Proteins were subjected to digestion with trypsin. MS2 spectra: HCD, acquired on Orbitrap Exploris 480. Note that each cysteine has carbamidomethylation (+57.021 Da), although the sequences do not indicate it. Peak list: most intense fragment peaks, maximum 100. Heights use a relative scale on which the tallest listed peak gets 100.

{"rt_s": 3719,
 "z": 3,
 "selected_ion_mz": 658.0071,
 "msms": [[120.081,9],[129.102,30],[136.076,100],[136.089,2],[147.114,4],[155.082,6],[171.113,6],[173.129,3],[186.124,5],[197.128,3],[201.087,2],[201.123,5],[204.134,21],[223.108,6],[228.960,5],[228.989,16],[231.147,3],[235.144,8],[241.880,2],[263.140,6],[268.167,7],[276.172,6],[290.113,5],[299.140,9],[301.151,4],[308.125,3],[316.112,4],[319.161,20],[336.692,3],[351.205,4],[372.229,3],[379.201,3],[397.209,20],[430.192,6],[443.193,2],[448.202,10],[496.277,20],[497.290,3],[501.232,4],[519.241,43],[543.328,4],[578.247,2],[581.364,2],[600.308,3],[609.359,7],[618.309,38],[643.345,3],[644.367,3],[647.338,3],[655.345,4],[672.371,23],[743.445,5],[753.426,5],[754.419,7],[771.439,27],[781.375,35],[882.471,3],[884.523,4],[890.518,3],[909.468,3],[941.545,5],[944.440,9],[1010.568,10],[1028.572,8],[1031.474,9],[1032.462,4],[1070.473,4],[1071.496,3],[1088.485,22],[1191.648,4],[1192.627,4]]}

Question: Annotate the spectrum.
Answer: imm(F) 120.081 | y1-H2O 129.102 | imm(Y) 136.076 | y1 147.114 | int PG 155.082 | int GL 171.113 | y2-H2O 186.124 | int AE 201.087 | y2 204.134 | int YV-CO 235.144 | int YV 263.140 | int PGL 268.167 | b2 276.172 | int GSY-H2O 290.113 | y3-H2O 301.151 | int GSY 308.125 | int AED 316.112 | y3 319.161 | b6++ 336.692 | int PGLE 397.209 | y4-H2O 430.192 | y4 448.202 | int PGLEV 496.277 | y5-H2O 501.232 | y5 519.241 | b5 543.328 | y6-H2O 600.308 | int PGLEVL 609.359 | y6 618.309 | b6-NH3 655.345 | b6 672.371 | a7 743.445 | b7-H2O 753.426 | b7-NH3 754.419 | b7 771.439 | y7 781.375 | b8 884.523 | b9 941.545 | y8 944.440 | b10-H2O 1010.568 | b10 1028.572 | y9 1031.474 | y10-H2O 1070.473 | y10 1088.485 | b11 1191.648

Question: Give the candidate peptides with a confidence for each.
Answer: {"KFPGLEVLGSYYVAEDGK": 0.99}

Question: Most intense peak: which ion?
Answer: At m/z 136.076: imm(Y), corresponding to the immonium ion of tyrosine.

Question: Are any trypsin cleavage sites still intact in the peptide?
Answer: Cleavage did not occur after K1; the total is 1.

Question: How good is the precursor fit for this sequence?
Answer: theoretical_mz=658.0069; error=+0.3 ppm.